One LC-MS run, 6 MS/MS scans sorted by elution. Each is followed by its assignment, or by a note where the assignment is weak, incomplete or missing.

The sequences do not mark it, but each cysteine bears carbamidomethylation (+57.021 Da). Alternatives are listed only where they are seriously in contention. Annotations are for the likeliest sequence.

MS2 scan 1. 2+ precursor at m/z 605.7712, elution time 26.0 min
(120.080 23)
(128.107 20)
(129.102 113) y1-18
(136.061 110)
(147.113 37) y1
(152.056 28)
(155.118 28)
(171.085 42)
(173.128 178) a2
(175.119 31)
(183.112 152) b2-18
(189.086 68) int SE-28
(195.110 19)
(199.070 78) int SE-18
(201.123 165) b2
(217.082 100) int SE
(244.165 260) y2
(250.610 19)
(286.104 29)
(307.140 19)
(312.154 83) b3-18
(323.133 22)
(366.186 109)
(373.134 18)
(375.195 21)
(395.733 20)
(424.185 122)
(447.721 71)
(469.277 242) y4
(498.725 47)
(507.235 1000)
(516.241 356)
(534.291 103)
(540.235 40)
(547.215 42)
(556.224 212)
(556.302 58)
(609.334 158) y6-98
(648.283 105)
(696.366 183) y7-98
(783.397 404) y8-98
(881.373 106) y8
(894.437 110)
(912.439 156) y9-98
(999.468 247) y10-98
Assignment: LSESSAS[Phospho]PQPK
Estimated confidence: 0.65
Not ruled out: LSESS[Phospho]ASPQPK (confidence 0.30)

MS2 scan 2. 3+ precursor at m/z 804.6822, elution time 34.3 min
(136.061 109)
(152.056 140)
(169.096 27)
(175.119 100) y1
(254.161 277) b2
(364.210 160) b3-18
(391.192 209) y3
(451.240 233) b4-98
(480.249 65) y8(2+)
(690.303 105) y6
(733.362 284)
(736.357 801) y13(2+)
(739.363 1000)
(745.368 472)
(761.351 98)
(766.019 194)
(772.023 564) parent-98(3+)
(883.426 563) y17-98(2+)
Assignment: RPQS[Phospho]PGAS[Phospho]PSQAERLPSDSER
Estimated confidence: 0.90

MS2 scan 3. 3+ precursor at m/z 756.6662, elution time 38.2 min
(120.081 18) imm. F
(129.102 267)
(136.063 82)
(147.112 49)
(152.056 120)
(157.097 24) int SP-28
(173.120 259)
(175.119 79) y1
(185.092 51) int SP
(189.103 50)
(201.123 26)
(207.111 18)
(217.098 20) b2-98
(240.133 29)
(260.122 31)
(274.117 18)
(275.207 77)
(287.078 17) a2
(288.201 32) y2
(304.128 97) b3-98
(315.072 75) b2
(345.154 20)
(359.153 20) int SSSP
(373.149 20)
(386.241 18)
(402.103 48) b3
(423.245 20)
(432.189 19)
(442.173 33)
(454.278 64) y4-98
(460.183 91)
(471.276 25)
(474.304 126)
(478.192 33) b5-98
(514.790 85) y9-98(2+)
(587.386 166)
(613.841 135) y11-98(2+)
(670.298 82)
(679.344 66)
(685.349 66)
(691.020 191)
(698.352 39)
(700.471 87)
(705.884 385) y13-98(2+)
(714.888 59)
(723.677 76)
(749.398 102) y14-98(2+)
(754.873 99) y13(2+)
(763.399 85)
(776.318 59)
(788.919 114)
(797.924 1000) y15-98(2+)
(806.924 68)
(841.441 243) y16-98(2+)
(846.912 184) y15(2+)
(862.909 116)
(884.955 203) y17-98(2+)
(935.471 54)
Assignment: S[Phospho]FSSSPSPSPTPSPHRPS[Phospho]IR
Estimated confidence: 0.45
Not ruled out: S[Phospho]FSSSPSPSPTPS[Phospho]PHRPSIR (confidence 0.40)

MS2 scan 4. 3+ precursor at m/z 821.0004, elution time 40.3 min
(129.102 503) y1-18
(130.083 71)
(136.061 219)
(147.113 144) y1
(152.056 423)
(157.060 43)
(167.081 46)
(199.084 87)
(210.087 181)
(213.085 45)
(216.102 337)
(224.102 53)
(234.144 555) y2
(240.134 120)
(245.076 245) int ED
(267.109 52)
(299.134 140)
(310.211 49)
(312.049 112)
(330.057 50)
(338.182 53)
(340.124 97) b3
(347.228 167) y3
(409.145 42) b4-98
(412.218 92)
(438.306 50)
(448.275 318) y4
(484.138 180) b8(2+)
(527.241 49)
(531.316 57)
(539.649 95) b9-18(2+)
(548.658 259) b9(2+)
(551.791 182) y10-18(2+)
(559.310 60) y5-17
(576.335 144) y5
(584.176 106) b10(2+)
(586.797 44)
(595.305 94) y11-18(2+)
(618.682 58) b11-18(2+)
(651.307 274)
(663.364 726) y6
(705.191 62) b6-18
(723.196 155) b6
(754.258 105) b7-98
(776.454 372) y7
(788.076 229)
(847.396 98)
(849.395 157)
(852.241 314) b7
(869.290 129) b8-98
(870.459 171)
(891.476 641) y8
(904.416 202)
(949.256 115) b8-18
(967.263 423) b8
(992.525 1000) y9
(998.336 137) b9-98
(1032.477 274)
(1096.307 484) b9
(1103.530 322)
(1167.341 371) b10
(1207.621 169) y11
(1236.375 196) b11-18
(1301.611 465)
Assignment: DSHS[Phospho]SEEDEASSQTDLSQTISK
Estimated confidence: 0.75
Not ruled out: DSHSS[Phospho]EEDEASSQTDLSQTISK (confidence 0.15); DS[Phospho]HSSEEDEASSQTDLSQTISK (confidence 0.05)

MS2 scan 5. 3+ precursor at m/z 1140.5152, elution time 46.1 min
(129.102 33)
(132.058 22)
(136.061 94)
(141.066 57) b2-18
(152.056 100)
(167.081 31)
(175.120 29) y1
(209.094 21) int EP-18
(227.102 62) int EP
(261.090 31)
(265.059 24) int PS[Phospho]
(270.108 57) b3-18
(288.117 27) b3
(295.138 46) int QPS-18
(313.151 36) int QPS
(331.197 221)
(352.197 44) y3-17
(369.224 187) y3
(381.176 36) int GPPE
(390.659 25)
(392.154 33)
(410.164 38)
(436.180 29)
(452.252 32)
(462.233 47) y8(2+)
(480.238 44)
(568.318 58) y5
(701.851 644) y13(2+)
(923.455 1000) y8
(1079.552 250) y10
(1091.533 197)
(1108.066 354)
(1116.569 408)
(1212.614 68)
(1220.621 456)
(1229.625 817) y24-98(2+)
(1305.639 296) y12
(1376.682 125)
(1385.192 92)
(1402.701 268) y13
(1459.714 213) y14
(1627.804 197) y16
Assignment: GTEPS[Phospho]PGGTPQPSRPVS[Phospho]PAGPPEGVPEEAQPPR
Estimated confidence: 0.60
Not ruled out: GTEPS[Phospho]PGGTPQPS[Phospho]RPVSPAGPPEGVPEEAQPPR (confidence 0.10); GTEPSPGGT[Phospho]PQPSRPVS[Phospho]PAGPPEGVPEEAQPPR (confidence 0.10)

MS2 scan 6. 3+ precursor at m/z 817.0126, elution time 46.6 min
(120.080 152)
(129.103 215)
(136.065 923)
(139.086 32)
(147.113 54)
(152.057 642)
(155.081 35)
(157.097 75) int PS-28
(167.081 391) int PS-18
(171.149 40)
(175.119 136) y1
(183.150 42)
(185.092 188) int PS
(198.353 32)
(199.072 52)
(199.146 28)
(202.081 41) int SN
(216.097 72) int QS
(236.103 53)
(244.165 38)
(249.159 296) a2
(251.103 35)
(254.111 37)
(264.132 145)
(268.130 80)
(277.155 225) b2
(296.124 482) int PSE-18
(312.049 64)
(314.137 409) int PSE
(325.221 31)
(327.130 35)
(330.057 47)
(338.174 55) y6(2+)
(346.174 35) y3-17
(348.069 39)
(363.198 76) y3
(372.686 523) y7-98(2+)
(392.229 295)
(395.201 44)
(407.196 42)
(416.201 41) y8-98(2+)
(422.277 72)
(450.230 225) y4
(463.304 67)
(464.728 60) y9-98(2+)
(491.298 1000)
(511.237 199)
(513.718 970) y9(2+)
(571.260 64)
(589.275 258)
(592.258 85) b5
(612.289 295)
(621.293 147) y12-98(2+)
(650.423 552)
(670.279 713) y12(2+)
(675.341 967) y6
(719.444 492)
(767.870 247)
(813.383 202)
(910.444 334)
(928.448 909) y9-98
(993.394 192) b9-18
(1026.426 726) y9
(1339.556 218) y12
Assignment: YLAEDSNMSVPSEPSS[Phospho]PQSSTR
Estimated confidence: 0.85

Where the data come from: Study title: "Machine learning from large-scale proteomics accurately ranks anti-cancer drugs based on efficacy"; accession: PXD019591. The sample originates from Homo sapiens. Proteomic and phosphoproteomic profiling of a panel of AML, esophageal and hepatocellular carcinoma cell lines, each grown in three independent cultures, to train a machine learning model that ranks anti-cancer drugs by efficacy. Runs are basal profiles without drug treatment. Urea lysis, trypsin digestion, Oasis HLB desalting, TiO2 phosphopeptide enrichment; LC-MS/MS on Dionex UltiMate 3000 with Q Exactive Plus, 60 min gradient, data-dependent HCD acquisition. Sample details: material: cancer cell line. The protease used was trypsin. The measurements were made on Q Exactive Plus.